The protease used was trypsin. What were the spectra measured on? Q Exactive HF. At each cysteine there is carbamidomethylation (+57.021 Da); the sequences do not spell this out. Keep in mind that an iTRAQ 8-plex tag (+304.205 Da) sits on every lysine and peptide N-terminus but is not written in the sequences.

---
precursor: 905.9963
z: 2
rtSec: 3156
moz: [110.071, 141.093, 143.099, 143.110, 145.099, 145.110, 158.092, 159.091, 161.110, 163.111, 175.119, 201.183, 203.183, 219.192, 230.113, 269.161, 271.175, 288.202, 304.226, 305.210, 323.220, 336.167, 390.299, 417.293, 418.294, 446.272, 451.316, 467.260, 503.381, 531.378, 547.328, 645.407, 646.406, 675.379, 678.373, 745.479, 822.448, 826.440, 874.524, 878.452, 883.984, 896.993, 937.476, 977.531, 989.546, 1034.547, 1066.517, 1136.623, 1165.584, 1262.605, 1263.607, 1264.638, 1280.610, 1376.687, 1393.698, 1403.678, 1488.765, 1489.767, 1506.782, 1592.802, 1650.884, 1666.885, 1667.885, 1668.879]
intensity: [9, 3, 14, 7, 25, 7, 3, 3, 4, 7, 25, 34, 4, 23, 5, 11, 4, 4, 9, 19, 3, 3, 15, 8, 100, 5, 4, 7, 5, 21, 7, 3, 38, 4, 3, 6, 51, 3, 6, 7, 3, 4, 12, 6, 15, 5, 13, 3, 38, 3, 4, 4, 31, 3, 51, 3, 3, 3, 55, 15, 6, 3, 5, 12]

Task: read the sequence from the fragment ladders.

The precursor at m/z 905.9963 with charge 2+ has a neutral mass of 1809.978 Da.

The y ions, taken from the C-terminus, build up from water plus a proton (19.018):
y1 175.119: +156.101 = R
y2 288.202: +113.083 = L/I
y4 446.272: +158.070 = a gap that could be A + S, or G + T
y5 547.328: +101.056 = T
y6 675.379: +128.051 = Q
y7 822.448: +147.069 = F
y8 937.476: +115.028 = D
y9 1066.517: +129.041 = E
y10 1165.584: +99.067 = V
y11 1280.610: +115.026 = D
y12 1393.698: +113.088 = L/I
From the final y ion to the full peptide (MH+): 417.29 = L/I with the terminal +304.21

b ladder as read from the N-terminus, with a proton (1.007) as the base:
b1 418.294: +417.287 = L/I with the terminal +304.21
b2 531.378: +113.084 = L/I
b3 646.406: +115.028 = D
b4 745.479: +99.073 = V
b5 874.524: +129.045 = E
b6 989.546: +115.022 = D
b7 1136.623: +147.077 = F

Reading, N- to C-terminus: LLDVEDFQT(158.070 Da)LR (unresolved stretches are given as masses). Any L could be I.

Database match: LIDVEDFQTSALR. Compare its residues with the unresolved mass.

SA accounts for the 158.070 gap (calc. 158.069).
Whole peptide: calculated 1809.978 Da, measured 1809.978.

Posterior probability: 99%
Assigned peaks: y1 = 175.119, y2 = 288.202, y4 = 446.272, y5 = 547.328, y6 = 675.379, y7 = 822.448, y8 = 937.476, y9 = 1066.517, y10 = 1165.584, y11 = 1280.610, y12 = 1393.698, b1 = 418.294, b2 = 531.378, b3 = 646.406, b4 = 745.479, b5 = 874.524, b6 = 989.546, b7 = 1136.623, y1-NH3 = 158.092, y2-NH3 = 271.175, y11-H2O = 1262.605, y12-NH3 = 1376.687, b11-NH3 = 1506.782, a1 = 390.299, a2 = 503.381, parent-H2O++ = 896.993, internal QT = 230.113, y11-H2O M+1 = 1263.607